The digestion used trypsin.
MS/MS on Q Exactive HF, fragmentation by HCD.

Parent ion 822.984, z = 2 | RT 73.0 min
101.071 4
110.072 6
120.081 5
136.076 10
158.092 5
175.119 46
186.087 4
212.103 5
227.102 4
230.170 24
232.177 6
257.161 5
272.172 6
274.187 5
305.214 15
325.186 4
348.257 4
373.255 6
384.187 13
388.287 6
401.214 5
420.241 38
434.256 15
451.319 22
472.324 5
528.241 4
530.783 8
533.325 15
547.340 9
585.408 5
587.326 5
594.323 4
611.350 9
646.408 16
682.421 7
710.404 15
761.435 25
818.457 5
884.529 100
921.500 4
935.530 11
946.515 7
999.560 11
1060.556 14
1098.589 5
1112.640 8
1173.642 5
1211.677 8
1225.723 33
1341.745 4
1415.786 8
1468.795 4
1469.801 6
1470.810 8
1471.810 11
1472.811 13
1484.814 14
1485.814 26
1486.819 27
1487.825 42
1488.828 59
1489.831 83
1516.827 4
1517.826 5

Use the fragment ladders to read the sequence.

The precursor's neutral mass is 1643.953 Da, given m/z 822.984 and charge 2+.

y series, C-terminal end first, starting from the mass of water plus a proton (19.018):
y1 175.119: +156.101 = R
y2 274.187: +99.068 = V
y3 373.255: +99.068 = V
y4 472.324: +99.069 = V
y5 585.408: +113.084 = L/I
y? 884.529: +299.121 = a gap that this step does not resolve
y? 999.560: +115.031 = tentatively D
y? 1112.640: +113.080 = L/I
y? 1225.723: +113.083 = L/I
Gap from the last y ion to MH+: 419.24 = D with the terminal +304.21

From the N-terminus, the b series, with one proton (1.007) as its origin:
b1 420.241: +419.234 = D with the terminal +304.21
b2 533.325: +113.084 = L/I
b3 646.408: +113.083 = L/I
b4 761.435: +115.027 = tentatively D
b5 818.457: +57.022 = G
b6 946.515: +128.058 = Q
b7 1060.556: +114.041 = N
b8 1173.642: +113.086 = L/I

Putting the steps together: (tmtpro)-DLL[115.027 Da]GQNLVVVR. This is not a full sequence. Any L could be I.

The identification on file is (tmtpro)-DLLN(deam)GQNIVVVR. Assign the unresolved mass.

- N(deam): calculated 115.027, observed 115.027
Peptide mass: 1643.953 Da (calculated).

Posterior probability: 99%
Peak assignments:
175.119: y1 +R
274.187: y2 +V
373.255: y3 +V
472.324: y4 +V
585.408: y5 +I
884.529: y8 +GQN
999.560: y9 +N(deam)
1112.640: y10 +L
1225.723: y11 +L
420.241: b1 +(tmtpro)-D
533.325: b2 +L
646.408: b3 +L
761.435: b4 +N(deam)
818.457: b5 +G
946.515: b6 +Q
1060.556: b7 +N
1173.642: b8 +I
158.092: y1-NH3
257.161: y2-NH3
682.421: y6-NH3
434.256: y8-NH3^2+
186.087: internal GQ
101.071: immonium Q
305.214: tag ion